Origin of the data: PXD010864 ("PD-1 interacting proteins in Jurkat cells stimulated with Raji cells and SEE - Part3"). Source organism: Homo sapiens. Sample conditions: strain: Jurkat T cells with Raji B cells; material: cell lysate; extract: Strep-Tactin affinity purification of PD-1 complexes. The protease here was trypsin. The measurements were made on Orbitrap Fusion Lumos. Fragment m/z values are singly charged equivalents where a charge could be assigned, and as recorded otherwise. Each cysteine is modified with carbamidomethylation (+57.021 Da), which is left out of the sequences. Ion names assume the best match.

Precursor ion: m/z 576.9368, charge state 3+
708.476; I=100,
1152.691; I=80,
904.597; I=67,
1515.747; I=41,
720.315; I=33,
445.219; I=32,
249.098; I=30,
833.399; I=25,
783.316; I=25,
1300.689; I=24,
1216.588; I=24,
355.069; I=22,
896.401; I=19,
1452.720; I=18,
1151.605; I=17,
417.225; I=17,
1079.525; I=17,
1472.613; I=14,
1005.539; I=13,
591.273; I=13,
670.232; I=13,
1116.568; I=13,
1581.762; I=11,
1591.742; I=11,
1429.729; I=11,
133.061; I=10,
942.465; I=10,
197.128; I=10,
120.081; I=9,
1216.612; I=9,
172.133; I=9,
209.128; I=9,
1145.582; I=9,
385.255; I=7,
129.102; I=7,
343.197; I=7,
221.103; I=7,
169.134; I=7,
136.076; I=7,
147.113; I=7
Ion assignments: y1 +K at 147.113 | y5 at 591.273 | y6 +E at 720.315 | y7 +L at 833.399 | y12 at 1452.720 | y13 +E at 1581.762 | b5 at 670.232 | b6 +L at 783.316 | b7 +L at 896.401 | y1-H2O at 129.102
Match: M(+15.99)EEEILLLEDQNSK with a sodium ion in place of a proton (+21.982 Da) (unlocalised)
Reliability: highly likely, 90%
From protein: Myosin-10 (MYH10, P35580)
Location: 983-996